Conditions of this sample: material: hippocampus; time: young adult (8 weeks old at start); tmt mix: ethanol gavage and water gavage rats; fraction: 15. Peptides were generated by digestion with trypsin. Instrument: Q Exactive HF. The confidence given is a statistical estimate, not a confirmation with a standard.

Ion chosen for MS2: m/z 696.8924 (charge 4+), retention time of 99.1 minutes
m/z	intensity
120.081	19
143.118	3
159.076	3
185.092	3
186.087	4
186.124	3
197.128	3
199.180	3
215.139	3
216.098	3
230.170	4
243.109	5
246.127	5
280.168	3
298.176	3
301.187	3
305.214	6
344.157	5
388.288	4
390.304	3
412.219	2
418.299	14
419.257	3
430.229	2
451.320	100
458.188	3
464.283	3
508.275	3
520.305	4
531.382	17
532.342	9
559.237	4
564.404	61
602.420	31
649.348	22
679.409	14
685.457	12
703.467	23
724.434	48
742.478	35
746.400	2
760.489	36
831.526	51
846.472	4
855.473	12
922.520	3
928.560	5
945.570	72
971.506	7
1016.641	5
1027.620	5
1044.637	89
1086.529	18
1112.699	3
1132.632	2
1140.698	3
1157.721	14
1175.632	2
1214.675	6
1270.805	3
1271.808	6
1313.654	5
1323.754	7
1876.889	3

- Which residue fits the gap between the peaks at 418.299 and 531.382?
  The gap amounts to 113.083; the matching residue is leucine or isoleucine (L/I) at residue mass 113.084.

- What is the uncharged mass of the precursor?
  2783.540 Da, i.e. (m/z − 1.00728) × 4.

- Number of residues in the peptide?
  The peptide has 21 residues.

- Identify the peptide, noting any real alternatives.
  (+304.21)-ILATGANVILTTGGIDDMC(+57.02)LK(+304.21)
Estimated confidence: very high, 99%

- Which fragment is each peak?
  451.320 -> y1; 1044.637 -> b8; 945.570 -> b7; 564.404 -> y2; 831.526 -> b6; 724.434 -> y3; 760.489 -> b5; 742.478 -> b5-H2O; 602.420 -> b3; 703.467 -> b4; 531.382 -> b2; 1157.721 -> b9; 418.299 -> b1; 685.457 -> b4-H2O; 855.473 -> y4; 305.214 -> cleaved tag; 344.157 -> internal TGAN; 1016.641 -> a8; 1027.620 -> b8-NH3; 243.109 -> internal GAN; 186.087 -> internal AN; 1140.698 -> b9-NH3; 1270.805 -> b10; 159.076 -> internal TG; 216.098 -> internal TGG; 215.139 -> internal LT; 197.128 -> internal LT-H2O; 390.304 -> a1

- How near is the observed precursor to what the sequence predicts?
  The error is -0.6 ppm relative to the theoretical m/z of 696.8928.

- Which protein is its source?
  T-complex protein 1 subunit alpha (Tcp1, P28480), residues 278 to 298.